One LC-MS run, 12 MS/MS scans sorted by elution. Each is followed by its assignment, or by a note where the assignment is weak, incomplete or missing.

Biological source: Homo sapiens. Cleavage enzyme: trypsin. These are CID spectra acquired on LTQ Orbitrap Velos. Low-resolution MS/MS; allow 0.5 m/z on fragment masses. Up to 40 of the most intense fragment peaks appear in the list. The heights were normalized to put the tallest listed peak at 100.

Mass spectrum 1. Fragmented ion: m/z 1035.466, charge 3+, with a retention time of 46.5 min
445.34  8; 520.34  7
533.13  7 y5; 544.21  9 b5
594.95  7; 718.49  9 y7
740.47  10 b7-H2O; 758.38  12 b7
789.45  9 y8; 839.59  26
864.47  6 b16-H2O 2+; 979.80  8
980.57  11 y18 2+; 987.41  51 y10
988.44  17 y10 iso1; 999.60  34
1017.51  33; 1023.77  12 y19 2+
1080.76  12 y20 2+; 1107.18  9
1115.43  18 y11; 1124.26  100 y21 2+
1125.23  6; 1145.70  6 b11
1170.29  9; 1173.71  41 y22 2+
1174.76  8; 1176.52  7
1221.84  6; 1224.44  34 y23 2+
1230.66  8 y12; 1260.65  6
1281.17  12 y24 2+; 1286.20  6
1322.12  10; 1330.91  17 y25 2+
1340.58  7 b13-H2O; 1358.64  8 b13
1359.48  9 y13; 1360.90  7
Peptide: SDEIVLTVSNSNVEEQ[+0.9840]EDQPTAGQADAEK
Certainty: 0.40
Also possible: SDEIVLTVSNSN[+0.9840]VEEQEDQPTAGQADAEK - 0.30; SDEIVLTVSN[+0.9840]SNVEEQEDQPTAGQADAEK - 0.15; SDEIVLTVSNSNVEEQEDQPTAGQADAEK selected as M+1 - 0.05

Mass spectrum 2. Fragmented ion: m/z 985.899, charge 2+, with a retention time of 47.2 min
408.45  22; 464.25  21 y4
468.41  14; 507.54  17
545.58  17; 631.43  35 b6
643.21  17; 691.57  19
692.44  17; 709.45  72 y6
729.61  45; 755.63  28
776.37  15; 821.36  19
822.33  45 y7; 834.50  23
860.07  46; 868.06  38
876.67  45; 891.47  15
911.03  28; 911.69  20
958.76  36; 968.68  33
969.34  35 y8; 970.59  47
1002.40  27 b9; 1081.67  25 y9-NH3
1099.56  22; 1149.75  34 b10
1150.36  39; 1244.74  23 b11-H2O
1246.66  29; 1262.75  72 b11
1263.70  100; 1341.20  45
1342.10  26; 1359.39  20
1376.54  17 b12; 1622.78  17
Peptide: TGDEEVNQEFINMNESD
Certainty: 0.90
Also possible: -
Modified residues: none; Calculated mass: 1969.7847 Da

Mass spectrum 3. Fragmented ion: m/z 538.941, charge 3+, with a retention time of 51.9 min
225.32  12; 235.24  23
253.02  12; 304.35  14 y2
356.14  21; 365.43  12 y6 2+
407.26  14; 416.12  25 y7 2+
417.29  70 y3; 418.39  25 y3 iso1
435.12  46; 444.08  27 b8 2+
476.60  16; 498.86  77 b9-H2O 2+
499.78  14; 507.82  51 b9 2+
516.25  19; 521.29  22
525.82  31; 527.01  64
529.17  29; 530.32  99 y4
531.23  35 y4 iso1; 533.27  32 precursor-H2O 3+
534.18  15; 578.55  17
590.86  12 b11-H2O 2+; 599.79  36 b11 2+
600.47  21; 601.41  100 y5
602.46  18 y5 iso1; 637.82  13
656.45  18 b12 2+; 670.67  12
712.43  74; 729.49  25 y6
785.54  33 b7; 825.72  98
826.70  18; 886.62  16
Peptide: GLHSQN[+0.9840]FTQALLER
Certainty: 0.75
Also possible: GLHSQ[+0.9840]NFTQALLER - 0.20

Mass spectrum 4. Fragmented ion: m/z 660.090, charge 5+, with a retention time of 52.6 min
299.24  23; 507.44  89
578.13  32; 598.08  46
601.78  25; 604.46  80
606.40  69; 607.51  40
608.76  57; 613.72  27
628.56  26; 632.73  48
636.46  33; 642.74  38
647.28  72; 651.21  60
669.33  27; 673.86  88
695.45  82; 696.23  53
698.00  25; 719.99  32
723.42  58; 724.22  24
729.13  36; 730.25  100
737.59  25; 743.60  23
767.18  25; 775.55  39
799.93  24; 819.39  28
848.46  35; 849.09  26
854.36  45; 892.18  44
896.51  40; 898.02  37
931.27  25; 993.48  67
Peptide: unknown

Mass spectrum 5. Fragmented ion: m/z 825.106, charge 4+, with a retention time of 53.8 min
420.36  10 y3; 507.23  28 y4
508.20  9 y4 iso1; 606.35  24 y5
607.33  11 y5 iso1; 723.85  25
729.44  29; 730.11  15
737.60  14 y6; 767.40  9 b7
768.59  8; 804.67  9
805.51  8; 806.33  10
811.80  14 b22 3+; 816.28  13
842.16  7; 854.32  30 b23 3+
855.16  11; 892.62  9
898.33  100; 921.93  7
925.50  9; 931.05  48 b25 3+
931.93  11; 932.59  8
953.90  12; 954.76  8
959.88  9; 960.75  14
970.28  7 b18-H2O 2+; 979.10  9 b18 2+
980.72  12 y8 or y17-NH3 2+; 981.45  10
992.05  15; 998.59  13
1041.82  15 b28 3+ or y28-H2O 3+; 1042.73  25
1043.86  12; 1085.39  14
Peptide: RGHN[+0.9840]DGEDSLTHTDVSSFQTMDQMVSNMR selected as M+1
Certainty: 0.80
Also possible: -

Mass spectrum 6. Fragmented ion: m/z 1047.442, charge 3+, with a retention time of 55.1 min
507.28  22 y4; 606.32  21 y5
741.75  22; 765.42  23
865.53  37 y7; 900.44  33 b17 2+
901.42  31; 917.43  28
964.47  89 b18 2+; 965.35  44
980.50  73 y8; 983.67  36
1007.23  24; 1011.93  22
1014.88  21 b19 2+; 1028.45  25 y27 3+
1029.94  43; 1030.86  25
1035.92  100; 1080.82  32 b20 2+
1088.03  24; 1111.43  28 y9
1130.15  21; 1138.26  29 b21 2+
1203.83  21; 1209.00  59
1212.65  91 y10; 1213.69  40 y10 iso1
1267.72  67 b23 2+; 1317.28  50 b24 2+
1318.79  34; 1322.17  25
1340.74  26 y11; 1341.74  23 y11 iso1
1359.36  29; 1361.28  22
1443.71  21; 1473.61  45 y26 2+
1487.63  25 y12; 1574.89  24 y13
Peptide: GHNDGEDSLTHTDVSSFQTMDQMVSNMR selected as M+1
Certainty: 0.90
Also possible: -
Modified residues: none; Calculated mass: 3138.3077 Da

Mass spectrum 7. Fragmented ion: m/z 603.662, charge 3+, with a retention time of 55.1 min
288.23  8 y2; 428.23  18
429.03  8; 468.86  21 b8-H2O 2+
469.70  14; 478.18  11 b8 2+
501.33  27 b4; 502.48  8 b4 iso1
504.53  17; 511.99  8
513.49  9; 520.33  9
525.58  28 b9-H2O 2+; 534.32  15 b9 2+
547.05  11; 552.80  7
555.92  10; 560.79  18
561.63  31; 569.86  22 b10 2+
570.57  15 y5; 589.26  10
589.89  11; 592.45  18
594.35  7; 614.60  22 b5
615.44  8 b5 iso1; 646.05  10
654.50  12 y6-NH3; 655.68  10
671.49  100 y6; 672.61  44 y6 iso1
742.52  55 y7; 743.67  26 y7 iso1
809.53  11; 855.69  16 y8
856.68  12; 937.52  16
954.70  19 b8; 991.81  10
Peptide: HC[+45.9877]ITLLRALATNPALR
Certainty: 0.60
Also possible: -

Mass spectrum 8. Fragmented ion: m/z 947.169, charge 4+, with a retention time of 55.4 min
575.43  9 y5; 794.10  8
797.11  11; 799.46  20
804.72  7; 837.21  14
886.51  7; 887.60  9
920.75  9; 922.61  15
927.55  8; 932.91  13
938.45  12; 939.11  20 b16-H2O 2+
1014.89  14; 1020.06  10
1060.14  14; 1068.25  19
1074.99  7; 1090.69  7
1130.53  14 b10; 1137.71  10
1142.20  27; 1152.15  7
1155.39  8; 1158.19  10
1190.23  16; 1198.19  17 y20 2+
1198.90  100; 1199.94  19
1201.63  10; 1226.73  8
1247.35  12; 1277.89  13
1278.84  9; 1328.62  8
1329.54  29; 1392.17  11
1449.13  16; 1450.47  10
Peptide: KTGDEEVNQEFINM[+15.9949]NESDAHAFDEEWQSEVLK selected as M+1
Certainty: 0.20
Also possible: KTGDEEVNQEFINM[+15.9949]N[+0.9840]ESDAHAFDEEWQSEVLK - 0.15; KTGDEEVNQEFIN[+0.9840]M[+15.9949]NESDAHAFDEEWQSEVLK - 0.10

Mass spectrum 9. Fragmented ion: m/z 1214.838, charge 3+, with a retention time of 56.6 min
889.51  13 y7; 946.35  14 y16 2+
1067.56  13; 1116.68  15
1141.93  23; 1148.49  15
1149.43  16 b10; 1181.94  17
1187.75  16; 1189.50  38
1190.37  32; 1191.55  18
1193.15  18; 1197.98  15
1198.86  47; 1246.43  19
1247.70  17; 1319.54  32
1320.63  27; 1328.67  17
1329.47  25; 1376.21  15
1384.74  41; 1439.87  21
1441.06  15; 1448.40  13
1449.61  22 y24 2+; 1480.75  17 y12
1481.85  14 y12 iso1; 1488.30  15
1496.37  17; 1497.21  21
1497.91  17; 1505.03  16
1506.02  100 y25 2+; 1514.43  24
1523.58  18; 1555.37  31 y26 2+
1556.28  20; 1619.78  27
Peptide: TGDEEVNQEFINMN[+0.9840]ESDAHAFDEEWQSEVLK selected as M+1
Certainty: 0.40
Also possible: TGDEEVNQEFINMNESDAHAFDEEWQ[+0.9840]SEVLK selected as M+1 - 0.10; TGDEEVNQ[+0.9840]EFIN[+0.9840]MNESDAHAFDEEWQSEVLK - 0.05

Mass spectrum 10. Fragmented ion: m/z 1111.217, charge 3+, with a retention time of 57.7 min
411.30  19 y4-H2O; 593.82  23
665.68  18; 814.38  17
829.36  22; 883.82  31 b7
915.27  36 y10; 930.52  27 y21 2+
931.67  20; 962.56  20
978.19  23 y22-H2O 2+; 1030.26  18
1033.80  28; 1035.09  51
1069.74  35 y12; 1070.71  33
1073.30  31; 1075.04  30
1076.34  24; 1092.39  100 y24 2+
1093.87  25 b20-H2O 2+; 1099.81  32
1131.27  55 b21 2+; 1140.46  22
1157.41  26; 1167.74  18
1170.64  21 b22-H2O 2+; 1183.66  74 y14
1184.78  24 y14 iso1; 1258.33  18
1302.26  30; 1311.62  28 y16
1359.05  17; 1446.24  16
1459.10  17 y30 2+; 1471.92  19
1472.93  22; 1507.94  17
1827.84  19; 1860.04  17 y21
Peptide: RKELEQVC[+45.9877]N[+0.9840]PIISGLYQGAGGPGPGGFGAQGPK selected as M+2
Certainty: 0.40
Also possible: RKELEQVC[+45.9877]NPIISGLYQGAGGPGPGGFGAQGPK selected as M+3 - 0.35; RKELEQ[+0.9840]VC[+45.9877]NPIISGLYQGAGGPGPGGFGAQGPK selected as M+2 - 0.10

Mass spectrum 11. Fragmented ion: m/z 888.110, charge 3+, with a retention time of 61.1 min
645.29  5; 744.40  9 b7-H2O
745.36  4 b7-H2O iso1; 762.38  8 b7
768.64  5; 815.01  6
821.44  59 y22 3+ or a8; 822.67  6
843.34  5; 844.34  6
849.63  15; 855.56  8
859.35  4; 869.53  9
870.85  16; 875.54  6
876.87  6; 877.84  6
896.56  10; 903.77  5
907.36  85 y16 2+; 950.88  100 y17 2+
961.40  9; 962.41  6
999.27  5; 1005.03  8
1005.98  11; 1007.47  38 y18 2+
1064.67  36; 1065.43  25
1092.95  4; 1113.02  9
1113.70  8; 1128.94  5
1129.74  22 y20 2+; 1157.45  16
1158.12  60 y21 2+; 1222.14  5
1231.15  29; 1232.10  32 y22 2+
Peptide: VTFGEDLSPEVFDESLPAN[+0.9840]TPLRK
Certainty: 0.30
Also possible: VTFGEDLSPEVFDESLPANTPLRK selected as M+1 - 0.20

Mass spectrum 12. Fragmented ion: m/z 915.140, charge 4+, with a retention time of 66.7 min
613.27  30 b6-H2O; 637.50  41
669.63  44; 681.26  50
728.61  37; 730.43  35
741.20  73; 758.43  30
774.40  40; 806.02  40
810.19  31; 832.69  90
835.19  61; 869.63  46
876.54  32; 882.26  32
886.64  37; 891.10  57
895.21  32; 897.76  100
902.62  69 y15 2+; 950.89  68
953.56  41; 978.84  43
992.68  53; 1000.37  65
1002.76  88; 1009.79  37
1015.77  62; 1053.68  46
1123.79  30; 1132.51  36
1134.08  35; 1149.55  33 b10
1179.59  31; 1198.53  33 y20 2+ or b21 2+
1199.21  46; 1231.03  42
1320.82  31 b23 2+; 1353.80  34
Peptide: TGDEEVNQEFIN[+0.9840]M[+15.9949]NESDAHAFDEEWQSEVLK
Certainty: 0.20
Also possible: TGDEEVNQEFINM[+15.9949]N[+0.9840]ESDAHAFDEEWQSEVLK - 0.15; TGDEEVNQEFINM[+15.9949]NESDAHAFDEEWQ[+0.9840]SEVLK - 0.10; TGDEEVNQEFINM[+15.9949]NESDAHAFDEEWQSEVLK selected as M+1 - 0.05